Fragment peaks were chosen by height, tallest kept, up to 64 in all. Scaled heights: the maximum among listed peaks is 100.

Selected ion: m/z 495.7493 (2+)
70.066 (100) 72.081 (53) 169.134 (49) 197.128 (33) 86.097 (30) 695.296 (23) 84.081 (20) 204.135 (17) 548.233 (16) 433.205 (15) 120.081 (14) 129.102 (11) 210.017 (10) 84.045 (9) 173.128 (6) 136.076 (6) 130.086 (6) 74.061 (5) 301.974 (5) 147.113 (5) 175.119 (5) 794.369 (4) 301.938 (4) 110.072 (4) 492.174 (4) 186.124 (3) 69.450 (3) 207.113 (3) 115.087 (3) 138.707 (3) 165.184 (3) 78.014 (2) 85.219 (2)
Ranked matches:
#1 VPVFN[Deamidated]GGDGK: 0.99
Chemical formula: C44H67N11O15
Mass error: +2.3 ppm
Explained intensity: 78%
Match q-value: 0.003
Stretches of unproven order: V1-P2, G6-D8
What each peak is: y1 +K 147.113 | y2 +G 204.135 | y5 +GGD 433.205 | y6 +N[Deamidated] 548.233 | y7 +F 695.296 | y8 +V 794.369 | b2 +VP 197.128 | y1-H2O 129.102 | y1-NH3 130.086 | y2-H2O 186.124 | a2 169.134 | Imm-P 70.066 | Imm-V 72.081 | Imm-K-NH3 84.081 | Imm-F 120.081

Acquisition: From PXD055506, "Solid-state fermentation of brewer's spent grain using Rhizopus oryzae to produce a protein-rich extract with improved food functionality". The study covers Hordeum vulgare and Rhizopus arrhizus. Brewer's spent grain, a brewing side stream, was fermented in solid state with the edible fungus Rhizopus oryzae to make a protein-rich extract for food use. Proteomics characterised the protein composition of raw and fermented spent grain and of protein extracts made from fermented and non-fermented grain, including different fermentation times. Recorded for this sample: treatment: solid-state fermentation with Rhizopus oryzae. Protein digestion was performed with trypsin. Spectra from Q Exactive HF, fragmentation method HCD.